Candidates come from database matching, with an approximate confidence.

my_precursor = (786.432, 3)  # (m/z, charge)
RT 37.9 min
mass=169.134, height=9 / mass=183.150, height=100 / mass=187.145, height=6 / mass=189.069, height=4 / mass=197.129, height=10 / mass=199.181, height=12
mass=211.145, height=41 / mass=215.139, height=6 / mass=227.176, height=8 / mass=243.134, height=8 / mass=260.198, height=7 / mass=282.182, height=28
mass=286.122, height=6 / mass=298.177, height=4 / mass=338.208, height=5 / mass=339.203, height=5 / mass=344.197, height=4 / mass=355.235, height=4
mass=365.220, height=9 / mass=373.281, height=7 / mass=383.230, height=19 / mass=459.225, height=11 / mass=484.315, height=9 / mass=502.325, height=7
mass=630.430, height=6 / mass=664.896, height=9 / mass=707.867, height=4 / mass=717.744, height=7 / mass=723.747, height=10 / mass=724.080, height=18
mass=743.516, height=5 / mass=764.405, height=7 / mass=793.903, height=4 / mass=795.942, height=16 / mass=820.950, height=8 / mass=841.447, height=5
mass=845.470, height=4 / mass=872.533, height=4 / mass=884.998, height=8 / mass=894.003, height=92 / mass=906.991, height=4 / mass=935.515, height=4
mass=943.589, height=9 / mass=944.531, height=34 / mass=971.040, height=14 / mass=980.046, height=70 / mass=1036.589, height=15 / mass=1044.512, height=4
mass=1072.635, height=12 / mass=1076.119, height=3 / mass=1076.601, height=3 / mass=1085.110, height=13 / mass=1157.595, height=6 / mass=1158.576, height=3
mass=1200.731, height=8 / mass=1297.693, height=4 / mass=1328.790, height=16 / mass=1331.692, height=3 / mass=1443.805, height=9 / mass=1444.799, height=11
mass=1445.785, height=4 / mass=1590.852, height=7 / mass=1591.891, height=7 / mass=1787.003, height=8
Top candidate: GMPIATPVFDGAKEAEIKELLK (99%)
PTMs: none
Calculated mass: 2356.2712 Da
Share of listed intensity explained: 89%
Bond coverage: 18 of 21
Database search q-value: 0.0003
Observed mass: 2356.274 Da
Stretches of unproven order: G1-M2, G11-A12, L21-K22
Fragment matches:
mass=169.134, height=9 <internal PV-CO> / mass=183.150, height=100 <internal PI-CO> / mass=187.145, height=6 <y3²⁺> / mass=189.069, height=4 <b2> / mass=197.129, height=10 <internal PV> / mass=199.181, height=12 <internal LL-CO>
mass=211.145, height=41 <internal PI> / mass=215.139, height=6 <internal EI-CO> / mass=227.176, height=8 <internal LL> / mass=243.134, height=8 <internal EI> / mass=260.198, height=7 <y2> / mass=282.182, height=28 <internal PIA>
mass=286.122, height=6 <b3> / mass=298.177, height=4 <internal TPV> / mass=338.208, height=5 <?> / mass=339.203, height=5 <?> / mass=344.197, height=4 <internal PVF> / mass=355.235, height=4 <?>
mass=365.220, height=9 <?> / mass=373.281, height=7 <y3> / mass=383.230, height=19 <internal PIAT> / mass=459.225, height=11 <internal PVFD> / mass=484.315, height=9 <y4-H2O> / mass=502.325, height=7 <y4>
mass=630.430, height=6 <y5> / mass=664.896, height=9 <y12²⁺> / mass=707.867, height=4 <b14²⁺> / mass=717.744, height=7 <?> / mass=723.747, height=10 <y20³⁺> / mass=724.080, height=18 <y20³⁺+i>
mass=743.516, height=5 <y6> / mass=764.405, height=7 <?> / mass=793.903, height=4 <?> / mass=795.942, height=16 <y14²⁺> / mass=820.950, height=8 <?> / mass=841.447, height=5 <?>
mass=845.470, height=4 <y15²⁺> / mass=872.533, height=4 <y7> / mass=884.998, height=8 <y16-H2O²⁺> / mass=894.003, height=92 <y16²⁺> / mass=906.991, height=4 <?> / mass=935.515, height=4 <y17-H2O²⁺>
mass=943.589, height=9 <y8> / mass=944.531, height=34 <y17²⁺> / mass=971.040, height=14 <y18-H2O²⁺> / mass=980.046, height=70 <y18²⁺> / mass=1036.589, height=15 <y19²⁺> / mass=1044.512, height=4 <?>
mass=1072.635, height=12 <y9> / mass=1076.119, height=3 <y20-H2O²⁺> / mass=1076.601, height=3 <y20-NH3²⁺> / mass=1085.110, height=13 <y20²⁺> / mass=1157.595, height=6 <?> / mass=1158.576, height=3 <?>
mass=1200.731, height=8 <y10> / mass=1297.693, height=4 <?> / mass=1328.790, height=16 <y12> / mass=1331.692, height=3 <?> / mass=1443.805, height=9 <y13> / mass=1444.799, height=11 <y13+i>
mass=1445.785, height=4 <?> / mass=1590.852, height=7 <y14> / mass=1591.891, height=7 <?> / mass=1787.003, height=8 <y16>

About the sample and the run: Digest: trypsin. MS instrument: Q Exactive | fragmentation: HCD.